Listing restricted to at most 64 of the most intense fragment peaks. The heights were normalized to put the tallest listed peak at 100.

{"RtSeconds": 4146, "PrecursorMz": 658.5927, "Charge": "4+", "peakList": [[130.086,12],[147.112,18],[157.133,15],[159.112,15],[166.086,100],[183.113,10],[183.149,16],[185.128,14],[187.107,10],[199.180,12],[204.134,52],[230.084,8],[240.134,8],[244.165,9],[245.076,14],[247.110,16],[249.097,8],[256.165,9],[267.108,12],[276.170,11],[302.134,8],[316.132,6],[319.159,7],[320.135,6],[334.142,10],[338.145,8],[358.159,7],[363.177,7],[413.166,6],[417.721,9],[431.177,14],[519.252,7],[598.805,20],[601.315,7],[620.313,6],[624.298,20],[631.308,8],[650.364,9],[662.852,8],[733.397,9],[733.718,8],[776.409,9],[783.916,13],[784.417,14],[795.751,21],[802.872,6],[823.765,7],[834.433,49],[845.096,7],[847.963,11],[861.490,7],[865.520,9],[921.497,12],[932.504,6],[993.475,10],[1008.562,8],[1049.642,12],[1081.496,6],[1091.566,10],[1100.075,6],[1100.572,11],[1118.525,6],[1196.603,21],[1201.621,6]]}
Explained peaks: y1 (147.112); y2 (204.134); y3 (319.159); y6 (624.298); y8 (834.433); y8^2 (417.721); y12 (1196.603); y12^2 (598.805); y13^2 (662.852); y15^2 (783.916); y16^2 (847.963); y17^2 (921.497); y20^2 (1100.075); y20^3 (733.718); y22^3 (795.751); b2 (247.110); b3 (334.142); y1-17 (130.086); y2-17 (187.107); y3-17 (302.134); y5-18 (519.252); y20-17^2 (1091.566); b2-64 (183.113); b3-18 (316.132); int(DE) (245.076); int(FK) (276.170); int(DEI) (358.159); int(PGAH) (363.177); int(SVDE) (431.177); int(PISFAD) (631.308); y15^2 isotope (784.417); y20^2 isotope (1100.572)
Proposed peptides: {"VM[Oxidation]SVDEIFKIEKPGAHPISFADGK": "99%"}
Modified residues: oxidation on M2
Calculated monoisotopic mass: 2630.3414 Da
Error: +0.1 ppm
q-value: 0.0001
Protein's organism: Mus musculus

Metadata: The sample was taken from Mus musculus. Sample details: strain: AML12; material: hepatocyte cell line cells; genotype: doxycycline-inducible Uhrf2-BioID; treatment: doxycycline + MG-132; dose: doxycycline 10 ug/ml, MG-132 5 uM; medium: DMEM, 10% FBS, 1% penicillin/streptomycin, 50 uM biotin; extract: streptavidin pull-down of biotinylated proteins. Proteins were subjected to digestion with trypsin. Tandem mass spectra were obtained on Q Exactive HF.